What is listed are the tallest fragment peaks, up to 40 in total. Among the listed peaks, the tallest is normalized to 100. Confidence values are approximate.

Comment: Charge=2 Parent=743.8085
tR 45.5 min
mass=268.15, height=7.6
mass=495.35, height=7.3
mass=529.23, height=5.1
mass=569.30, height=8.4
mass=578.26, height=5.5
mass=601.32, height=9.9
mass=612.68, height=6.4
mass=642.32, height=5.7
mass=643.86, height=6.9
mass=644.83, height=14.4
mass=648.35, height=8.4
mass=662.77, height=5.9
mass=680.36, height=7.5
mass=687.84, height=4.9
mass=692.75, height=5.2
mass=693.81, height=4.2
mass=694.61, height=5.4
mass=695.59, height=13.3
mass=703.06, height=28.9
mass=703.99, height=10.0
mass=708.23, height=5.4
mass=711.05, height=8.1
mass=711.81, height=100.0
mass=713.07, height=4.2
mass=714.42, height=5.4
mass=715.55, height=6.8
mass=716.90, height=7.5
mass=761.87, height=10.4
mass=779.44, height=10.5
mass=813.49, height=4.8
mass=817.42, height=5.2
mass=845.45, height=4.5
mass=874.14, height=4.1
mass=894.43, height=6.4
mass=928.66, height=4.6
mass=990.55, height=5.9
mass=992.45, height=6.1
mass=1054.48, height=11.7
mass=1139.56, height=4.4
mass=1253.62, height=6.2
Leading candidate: [Formyl]-VASFC[Carbamidomethyl]DHM[Oxidation]FNSK - probable
Theoretical neutral mass: 1485.6017 Da
Intensity explained: 27%
Cleavages seen: 9 of 11
Precursor neutral mass: 1485.602 Da
Fragment annotation: y4 (495.35), y5 (642.32), y6 (779.44), y7 (894.43), y8 (1054.48), y9 2+ (601.32), y10 2+ (644.83), b6 (708.23), b7 (845.45), b8 (992.45), b9 (1139.56), b10 (1253.62), b3-H2O (268.15), a7 (817.42)

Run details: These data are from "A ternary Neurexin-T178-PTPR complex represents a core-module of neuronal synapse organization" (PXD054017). Species listed for the study: Mus musculus and Rattus norvegicus. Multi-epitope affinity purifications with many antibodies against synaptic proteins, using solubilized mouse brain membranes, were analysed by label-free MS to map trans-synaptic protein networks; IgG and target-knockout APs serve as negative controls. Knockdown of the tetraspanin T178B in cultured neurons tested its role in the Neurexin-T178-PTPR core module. Experimental condition: material: brain membrane fraction; genotype: HA-NLGN1 knock-in; treatment: affinity purification with anti-HA-NLGN1; method: Orbitrap Elite, CID top10. The protein sample was treated with trypsin for digestion. Fragment m/z values are accurate only to about 0.5.